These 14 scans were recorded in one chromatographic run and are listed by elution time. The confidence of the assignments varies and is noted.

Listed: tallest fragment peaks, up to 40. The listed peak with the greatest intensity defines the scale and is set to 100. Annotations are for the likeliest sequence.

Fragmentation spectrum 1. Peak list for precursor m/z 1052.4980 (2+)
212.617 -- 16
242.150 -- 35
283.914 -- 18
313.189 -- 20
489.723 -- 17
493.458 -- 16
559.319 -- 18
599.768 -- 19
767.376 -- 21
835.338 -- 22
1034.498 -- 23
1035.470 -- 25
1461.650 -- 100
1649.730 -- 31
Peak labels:
y8: 835.34
y15: 1461.65
y17 +ST: 1649.73
b2 +IQ: 242.15
b3 +A: 313.19
Matches:
1) IQAAASTPTNATAASDANTGDR, low

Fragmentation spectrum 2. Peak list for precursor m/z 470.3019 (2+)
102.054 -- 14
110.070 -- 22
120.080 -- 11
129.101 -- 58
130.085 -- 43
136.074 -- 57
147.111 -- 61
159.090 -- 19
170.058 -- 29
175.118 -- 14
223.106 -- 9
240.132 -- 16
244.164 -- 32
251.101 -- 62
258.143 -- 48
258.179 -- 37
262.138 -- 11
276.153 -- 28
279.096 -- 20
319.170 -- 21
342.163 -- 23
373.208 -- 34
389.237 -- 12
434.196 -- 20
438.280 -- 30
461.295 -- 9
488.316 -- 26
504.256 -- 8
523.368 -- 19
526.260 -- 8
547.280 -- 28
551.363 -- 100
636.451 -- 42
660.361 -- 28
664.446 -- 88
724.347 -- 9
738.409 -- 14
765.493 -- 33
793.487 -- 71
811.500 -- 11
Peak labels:
y1 +K: 147.11
y2 +E: 276.15
y3 +L: 389.24
b4: 438.28
b5 +L: 551.36
b6 +L: 664.45
b7 +E: 793.49
y1-H2O: 129.10
y1-NH3: 130.09
y2-H2O: 258.14
a5: 523.37
a6: 636.45
a7: 765.49
precursor-H2O^2: 461.30
imm(E): 102.05
Matches:
1) RLPALLEK, high

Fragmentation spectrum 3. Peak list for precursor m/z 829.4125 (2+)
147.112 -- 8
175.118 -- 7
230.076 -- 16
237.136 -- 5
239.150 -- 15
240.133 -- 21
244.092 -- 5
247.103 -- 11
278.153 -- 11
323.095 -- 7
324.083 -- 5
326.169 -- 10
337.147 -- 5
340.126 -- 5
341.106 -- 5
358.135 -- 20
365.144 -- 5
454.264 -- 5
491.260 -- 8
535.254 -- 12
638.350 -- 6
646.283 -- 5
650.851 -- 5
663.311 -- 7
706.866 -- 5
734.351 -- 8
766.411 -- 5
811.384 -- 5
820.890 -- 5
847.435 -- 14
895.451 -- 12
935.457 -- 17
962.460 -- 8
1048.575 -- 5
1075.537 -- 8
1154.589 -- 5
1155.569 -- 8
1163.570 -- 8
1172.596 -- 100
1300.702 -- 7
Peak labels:
y1 +K: 147.11
y2 +M: 278.15
y5 +GAE: 535.25
y6 +Q: 663.31
y7 +A: 734.35
y8 +L: 847.44
y9 +D: 962.46
y10 +L: 1075.54
y11 +P: 1172.60
y12 +K: 1300.70
y12^2: 650.85
b2 +ND: 230.08
b3 +Q: 358.14
b7: 811.38
y6-NH3: 646.28
y11-H2O: 1154.59
y11-NH3: 1155.57
b3-H2O: 340.13
b3-NH3: 341.11
b11-NH3: 1163.57
precursor-NH3^2: 820.89
int(DQ): 244.09
int(PLD): 326.17
int(KPLD): 454.26
int(PLDLAQ): 638.35
Matches:
1) NDQKPLDLAQGAEMK, high

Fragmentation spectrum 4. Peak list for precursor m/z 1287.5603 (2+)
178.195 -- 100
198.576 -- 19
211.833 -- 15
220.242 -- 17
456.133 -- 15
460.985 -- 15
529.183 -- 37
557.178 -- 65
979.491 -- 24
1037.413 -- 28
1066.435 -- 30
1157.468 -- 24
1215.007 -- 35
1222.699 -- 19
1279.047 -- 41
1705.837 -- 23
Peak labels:
y9: 979.49
b5: 557.18
b10: 1066.44
b22^2: 1157.47
a5: 529.18
precursor-NH3^2: 1279.05
Matches:
1) C[Carbamidomethyl]GDSHPESPVGFGHMSTTGC[Carbamidomethyl]VLNK, low

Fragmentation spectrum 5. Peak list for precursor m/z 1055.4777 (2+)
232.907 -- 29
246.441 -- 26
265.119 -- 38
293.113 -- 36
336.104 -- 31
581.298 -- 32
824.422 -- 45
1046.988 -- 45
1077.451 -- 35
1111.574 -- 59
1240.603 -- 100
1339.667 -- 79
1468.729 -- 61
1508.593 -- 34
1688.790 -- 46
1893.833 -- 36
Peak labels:
y5: 581.30
y7 +KD: 824.42
y10 +SSL: 1111.57
y11 +E: 1240.60
y12 +V: 1339.67
y13 +E: 1468.73
y15 +GY: 1688.79
b2 +EY: 293.11
a2: 265.12
Matches:
1) EYEGYEVESSLKDASFEK, fairly high

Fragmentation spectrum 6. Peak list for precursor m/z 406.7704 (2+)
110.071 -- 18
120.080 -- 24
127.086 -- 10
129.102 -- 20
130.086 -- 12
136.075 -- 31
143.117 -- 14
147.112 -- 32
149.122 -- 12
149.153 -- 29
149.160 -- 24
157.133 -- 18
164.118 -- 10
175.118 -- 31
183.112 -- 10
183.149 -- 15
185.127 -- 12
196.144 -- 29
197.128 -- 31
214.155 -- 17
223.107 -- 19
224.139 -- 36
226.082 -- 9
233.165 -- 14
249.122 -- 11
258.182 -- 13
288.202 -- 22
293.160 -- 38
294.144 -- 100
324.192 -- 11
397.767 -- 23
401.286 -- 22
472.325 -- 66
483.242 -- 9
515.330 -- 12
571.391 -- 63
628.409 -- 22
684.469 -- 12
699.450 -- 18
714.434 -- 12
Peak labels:
y1 +R: 175.12
y2 +L: 288.20
y3 +L: 401.29
y4 +A: 472.33
y5 +V: 571.39
y6 +L: 684.47
b2-H2O: 224.14
b3-NH3: 324.19
a2: 214.16
precursor-H2O^2: 397.77
Matches:
1) QLVALLR, low
2) QLVALIR, low

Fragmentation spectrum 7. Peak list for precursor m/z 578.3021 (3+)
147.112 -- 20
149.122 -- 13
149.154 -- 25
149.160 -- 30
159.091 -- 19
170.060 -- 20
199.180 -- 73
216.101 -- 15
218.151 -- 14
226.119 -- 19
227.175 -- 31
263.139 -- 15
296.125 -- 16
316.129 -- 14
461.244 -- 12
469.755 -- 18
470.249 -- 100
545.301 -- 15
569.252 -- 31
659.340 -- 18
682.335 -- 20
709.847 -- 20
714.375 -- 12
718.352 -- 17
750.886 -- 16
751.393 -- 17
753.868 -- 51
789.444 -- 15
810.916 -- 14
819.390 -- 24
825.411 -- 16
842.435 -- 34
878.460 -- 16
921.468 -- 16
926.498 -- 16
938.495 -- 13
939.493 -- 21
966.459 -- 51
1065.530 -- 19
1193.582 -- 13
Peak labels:
y4: 569.25
y5 +I: 682.34
y6 +H: 819.39
y7 +F: 966.46
y8 +V: 1065.53
y9 +Q: 1193.58
y11^2 +NQ: 718.35
y12^2 +A: 753.87
b2 +LL: 227.18
a2: 199.18
Matches:
1) LLANQQVFHISC[Carbamidomethyl]FR, high

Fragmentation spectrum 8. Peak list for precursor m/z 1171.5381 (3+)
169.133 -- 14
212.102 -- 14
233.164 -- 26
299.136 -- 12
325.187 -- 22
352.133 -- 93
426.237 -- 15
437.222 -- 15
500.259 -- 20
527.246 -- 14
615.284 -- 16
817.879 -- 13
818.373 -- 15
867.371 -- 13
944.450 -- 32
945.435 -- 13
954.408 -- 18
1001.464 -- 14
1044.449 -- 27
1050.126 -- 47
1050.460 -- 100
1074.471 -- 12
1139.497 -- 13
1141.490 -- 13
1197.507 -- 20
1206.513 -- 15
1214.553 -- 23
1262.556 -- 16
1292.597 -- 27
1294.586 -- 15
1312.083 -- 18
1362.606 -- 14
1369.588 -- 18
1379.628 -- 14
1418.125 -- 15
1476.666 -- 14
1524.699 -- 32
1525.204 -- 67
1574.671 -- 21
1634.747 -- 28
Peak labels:
y4: 500.26
y5 +D: 615.28
y7 +HD: 867.37
y8 +S: 954.41
y11 +PQL: 1292.60
y12 +S: 1379.63
y15 +PAS: 1634.75
y15^2: 817.88
y21^2: 1141.49
y23^2 +LE: 1262.56
y24^2 +V: 1312.08
y25^2 +T: 1362.61
y28^2 +PVQ: 1524.70
b3 +MGY: 352.13
y9-NH3: 1050.46
y22-NH3^2: 1197.51
y26-NH3^2: 1418.13
int(PVQ): 325.19
int(PVQT): 426.24
y15^2 M+1: 818.37
y28^2 M+1: 1525.20
Matches:
1) MGYLPVQTVLEGDNMETPASSPQLSHDDTHSR, fairly high

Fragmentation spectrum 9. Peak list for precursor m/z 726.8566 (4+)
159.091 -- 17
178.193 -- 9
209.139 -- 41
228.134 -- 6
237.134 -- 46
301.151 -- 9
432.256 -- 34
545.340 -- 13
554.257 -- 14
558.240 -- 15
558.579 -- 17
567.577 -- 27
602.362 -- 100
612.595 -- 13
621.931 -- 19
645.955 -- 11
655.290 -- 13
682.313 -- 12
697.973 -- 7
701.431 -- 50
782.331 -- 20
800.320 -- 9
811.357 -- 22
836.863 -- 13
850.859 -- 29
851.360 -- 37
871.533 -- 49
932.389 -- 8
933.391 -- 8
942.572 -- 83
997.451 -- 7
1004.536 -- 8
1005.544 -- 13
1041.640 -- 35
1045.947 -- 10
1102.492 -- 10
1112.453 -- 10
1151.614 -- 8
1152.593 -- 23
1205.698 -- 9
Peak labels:
y4: 432.26
y5 +I: 545.34
y6 +G: 602.36
y7 +V: 701.43
y9 +GL: 871.53
y10 +A: 942.57
y11 +V: 1041.64
b2 +HV: 237.13
b5 +TSE: 554.26
b6 +Q: 682.31
b7 +E: 811.36
b9 +WD: 1112.45
b12^2 +KYC[Carbamidomethyl]: 782.33
b13^2 +H: 850.86
b13^3: 567.58
b14^2 +Y: 932.39
b14^3: 621.93
b17^2 +VAG: 1045.95
b18^2 +L: 1102.49
a2: 209.14
int(VAG): 228.13
imm(W): 159.09
b13^2 M+1: 851.36
Matches:
1) HVTSEQEWDKYC[Carbamidomethyl]HYVAGLVGIGLSR, high

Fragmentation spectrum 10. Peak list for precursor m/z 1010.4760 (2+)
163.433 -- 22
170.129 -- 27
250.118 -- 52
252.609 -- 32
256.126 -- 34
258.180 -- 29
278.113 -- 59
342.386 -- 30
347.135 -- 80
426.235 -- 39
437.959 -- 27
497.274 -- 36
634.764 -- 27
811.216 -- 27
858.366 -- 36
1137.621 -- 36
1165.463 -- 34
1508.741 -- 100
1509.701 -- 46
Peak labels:
y7: 858.37
y13: 1508.74
b2 +NY: 278.11
b3-H2O: 347.14
a2: 250.12
Matches:
1) NYSFPLNNLVC[Carbamidomethyl]SYDSVK, low

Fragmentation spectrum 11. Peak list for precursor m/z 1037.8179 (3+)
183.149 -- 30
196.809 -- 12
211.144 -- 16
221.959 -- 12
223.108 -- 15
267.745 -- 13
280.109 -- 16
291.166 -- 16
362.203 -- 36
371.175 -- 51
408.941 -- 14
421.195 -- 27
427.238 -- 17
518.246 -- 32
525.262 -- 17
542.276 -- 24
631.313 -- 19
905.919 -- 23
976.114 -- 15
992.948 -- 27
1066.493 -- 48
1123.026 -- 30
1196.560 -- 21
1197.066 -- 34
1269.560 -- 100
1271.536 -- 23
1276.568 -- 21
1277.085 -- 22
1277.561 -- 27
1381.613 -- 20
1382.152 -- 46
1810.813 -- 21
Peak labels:
y3 +GSK: 291.17
y4 +A: 362.20
y5 +Y: 525.26
y11: 1269.56
y16: 1810.81
y16^2: 905.92
y18^2 +SS: 992.95
y19^2 +F: 1066.49
y20^2 +I: 1123.03
y21^2 +F: 1196.56
y22^2 +C[Carbamidomethyl]: 1276.57
int(PL-CO): 183.15
int(PL): 211.14
int(PLC[Carbamidomethyl]): 371.18
int(PLC[Carbamidomethyl]F): 518.25
int(PVGC[Carbamidomethyl]K): 542.28
y21^2 M+1: 1197.07
Matches:
1) VSYPLC[Carbamidomethyl]FIFSSPVGC[Carbamidomethyl]KPEQQMMYAGSK, fairly high

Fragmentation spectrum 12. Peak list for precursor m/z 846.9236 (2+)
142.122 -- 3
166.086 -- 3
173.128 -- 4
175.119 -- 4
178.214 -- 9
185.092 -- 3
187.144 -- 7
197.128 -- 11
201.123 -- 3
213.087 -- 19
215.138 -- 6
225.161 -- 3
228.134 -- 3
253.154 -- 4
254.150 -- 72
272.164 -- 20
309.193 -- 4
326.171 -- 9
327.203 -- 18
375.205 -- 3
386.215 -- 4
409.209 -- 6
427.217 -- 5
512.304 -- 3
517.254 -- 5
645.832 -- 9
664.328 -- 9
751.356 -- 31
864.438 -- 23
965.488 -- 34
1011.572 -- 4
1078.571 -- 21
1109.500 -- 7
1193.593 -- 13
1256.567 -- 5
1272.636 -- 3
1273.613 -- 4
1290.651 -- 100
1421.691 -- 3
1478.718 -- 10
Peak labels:
y1 +R: 175.12
y3 +NP: 386.22
y4 +M: 517.25
y5 +F: 664.33
y6 +S: 751.36
y7 +L: 864.44
y8 +T: 965.49
y9 +L: 1078.57
y10 +D: 1193.59
y11 +P: 1290.65
y11^2: 645.83
y13 +GM: 1478.72
b2 +LT: 215.14
b3 +G: 272.16
b13: 1421.69
y11-H2O: 1272.64
y11-NH3: 1273.61
b2-H2O: 197.13
b3-H2O: 254.15
a2: 187.14
int(LS-CO): 173.13
int(PD-CO): 185.09
int(LS): 201.12
int(PD): 213.09
int(PDL): 326.17
int(PDLT): 427.22
Matches:
1) LTGMPDLTLSFMNPR, high

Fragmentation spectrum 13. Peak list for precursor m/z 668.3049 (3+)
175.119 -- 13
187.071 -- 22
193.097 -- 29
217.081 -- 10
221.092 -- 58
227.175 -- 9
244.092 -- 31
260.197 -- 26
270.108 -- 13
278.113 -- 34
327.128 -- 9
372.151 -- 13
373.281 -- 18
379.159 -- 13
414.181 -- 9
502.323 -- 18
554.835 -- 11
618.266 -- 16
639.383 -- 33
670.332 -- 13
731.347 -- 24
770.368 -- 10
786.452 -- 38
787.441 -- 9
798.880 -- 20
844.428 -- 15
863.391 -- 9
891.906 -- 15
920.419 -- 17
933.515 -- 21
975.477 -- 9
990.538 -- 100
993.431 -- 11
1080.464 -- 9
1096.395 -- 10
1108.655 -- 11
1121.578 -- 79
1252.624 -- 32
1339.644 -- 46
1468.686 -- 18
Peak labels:
y2 +LK: 260.20
y3 +L: 373.28
y4 +E: 502.32
y5 +H: 639.38
y6 +F: 786.45
y7 +F: 933.52
y8 +G: 990.54
y9 +M: 1121.58
y10 +M: 1252.62
y11 +S: 1339.64
y11^2: 670.33
y12 +E: 1468.69
y13^2 +A: 770.37
y14^2 +G: 798.88
y15^2 +E: 863.39
y16^2 +G: 891.91
y17^2 +G: 920.42
b2 +YG: 221.09
b3 +G: 278.11
a2: 193.10
int(GE): 187.07
int(ES): 217.08
int(LL): 227.18
int(GGE): 244.09
Matches:
1) YGGEGAESMMGFFHELLK, high

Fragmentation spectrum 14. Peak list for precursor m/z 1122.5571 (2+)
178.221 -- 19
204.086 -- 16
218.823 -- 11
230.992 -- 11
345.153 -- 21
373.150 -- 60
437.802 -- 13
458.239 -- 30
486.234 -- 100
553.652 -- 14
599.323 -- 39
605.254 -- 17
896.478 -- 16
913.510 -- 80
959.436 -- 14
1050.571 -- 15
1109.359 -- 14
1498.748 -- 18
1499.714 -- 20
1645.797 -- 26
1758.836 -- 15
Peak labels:
y8: 913.51
y9 +H: 1050.57
y14: 1645.80
b3 +[Gln->pyro-Glu]-QNF: 373.15
b4 +L: 486.23
b5 +L: 599.32
y8-NH3: 896.48
a3: 345.15
a4: 458.24
Matches:
1) [Gln->pyro-Glu]-QNFLLFDMTTHPLTNNNIK, fairly high

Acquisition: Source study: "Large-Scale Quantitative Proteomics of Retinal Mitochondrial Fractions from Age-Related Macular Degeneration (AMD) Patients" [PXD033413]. The sample under study is from Homo sapiens. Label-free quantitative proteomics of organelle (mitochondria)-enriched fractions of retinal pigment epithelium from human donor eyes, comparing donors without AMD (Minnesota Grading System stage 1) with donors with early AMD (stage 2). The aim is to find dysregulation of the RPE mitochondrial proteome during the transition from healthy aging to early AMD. Conditions of this sample: material: retinal pigment epithelium, organelle-enriched fraction; clinical group: early AMD (Minnesota Grading System stage 2). enzyme=trypsin. Analysis was carried out on Orbitrap Fusion Lumos.